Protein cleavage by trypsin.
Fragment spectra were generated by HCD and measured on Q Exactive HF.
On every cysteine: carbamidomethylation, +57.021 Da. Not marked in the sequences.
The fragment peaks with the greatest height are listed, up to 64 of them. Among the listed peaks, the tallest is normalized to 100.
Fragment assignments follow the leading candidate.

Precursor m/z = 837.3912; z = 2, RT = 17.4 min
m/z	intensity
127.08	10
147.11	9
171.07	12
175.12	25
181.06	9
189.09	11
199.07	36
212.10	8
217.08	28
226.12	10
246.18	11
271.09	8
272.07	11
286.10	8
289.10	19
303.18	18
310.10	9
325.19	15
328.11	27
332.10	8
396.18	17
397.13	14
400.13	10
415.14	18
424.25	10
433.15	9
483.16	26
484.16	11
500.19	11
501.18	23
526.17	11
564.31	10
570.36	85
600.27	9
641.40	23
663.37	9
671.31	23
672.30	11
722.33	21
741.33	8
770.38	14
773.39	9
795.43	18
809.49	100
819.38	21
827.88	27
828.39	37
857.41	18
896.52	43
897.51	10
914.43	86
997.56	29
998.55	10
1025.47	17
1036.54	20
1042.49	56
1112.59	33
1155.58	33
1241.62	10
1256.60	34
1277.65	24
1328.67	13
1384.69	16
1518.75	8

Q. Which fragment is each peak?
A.
* 147.11 = y1 +K
* 246.18 = y2 +V
* 570.36 = y5 +PQV
* 641.40 = y6 +A
* 809.49 = y8 +PA
* 896.52 = y9 +S
* 997.56 = y10 +T
* 1112.59 = y11 +D
* 1241.62 = y12 +E
* 1328.67 = y13 +S
* 217.08 = b2 +ES
* 433.15 = b4 +ES
* 199.07 = b2-H2O
* 328.11 = b3-H2O
* 415.14 = b4-H2O
* 189.09 = a2
* 828.39 = p-H2O++
* 424.25 = int. PQVV

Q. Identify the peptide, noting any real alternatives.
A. ESESEDTSPAAPQVVK (99%)

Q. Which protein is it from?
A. H/ACA ribonucleoprotein complex subunit DKC1 (DKC1, A7YWH5), residues 450 to 465.

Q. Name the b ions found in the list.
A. b2 and b4.